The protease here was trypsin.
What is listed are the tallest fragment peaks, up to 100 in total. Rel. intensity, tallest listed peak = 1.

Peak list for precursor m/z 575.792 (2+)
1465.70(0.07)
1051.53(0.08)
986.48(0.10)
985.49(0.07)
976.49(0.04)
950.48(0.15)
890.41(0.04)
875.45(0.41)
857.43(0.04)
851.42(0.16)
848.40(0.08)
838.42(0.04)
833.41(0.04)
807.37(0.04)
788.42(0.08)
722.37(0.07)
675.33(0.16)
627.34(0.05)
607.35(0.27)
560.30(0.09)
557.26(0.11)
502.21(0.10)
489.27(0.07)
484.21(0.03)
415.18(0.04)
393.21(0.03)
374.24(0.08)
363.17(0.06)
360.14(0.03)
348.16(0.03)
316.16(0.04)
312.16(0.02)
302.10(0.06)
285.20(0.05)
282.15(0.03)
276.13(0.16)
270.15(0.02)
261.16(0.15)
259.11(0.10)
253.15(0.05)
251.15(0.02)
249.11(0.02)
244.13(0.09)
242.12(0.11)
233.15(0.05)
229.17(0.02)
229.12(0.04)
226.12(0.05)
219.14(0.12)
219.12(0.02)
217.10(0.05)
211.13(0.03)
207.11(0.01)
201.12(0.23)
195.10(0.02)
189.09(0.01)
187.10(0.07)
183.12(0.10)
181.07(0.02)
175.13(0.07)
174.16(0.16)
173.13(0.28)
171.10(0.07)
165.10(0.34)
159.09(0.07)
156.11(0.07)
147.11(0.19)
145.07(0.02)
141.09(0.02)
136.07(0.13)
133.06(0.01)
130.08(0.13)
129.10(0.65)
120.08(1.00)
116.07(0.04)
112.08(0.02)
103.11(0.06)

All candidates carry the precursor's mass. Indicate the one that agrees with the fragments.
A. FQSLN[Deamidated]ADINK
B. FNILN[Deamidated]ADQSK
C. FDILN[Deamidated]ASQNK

Answer: A
The number of matched b and y ions is 9 for A, 0 for B and 3 for C.

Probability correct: 99%
Peak annotations: 120.08 -> imm(F), 261.16 -> y2, 276.13 -> b2, 302.10 -> internal N[Deamidated]AD, 363.17 -> b3, 374.24 -> y3, 415.18 -> internal LN[Deamidated]AD, 489.27 -> y4, 560.30 -> y5, 675.33 -> y6, 788.42 -> y7, 857.43 -> y8-H2O, 875.45 -> y8, 985.49 -> y9-H2O, 986.48 -> y9-NH3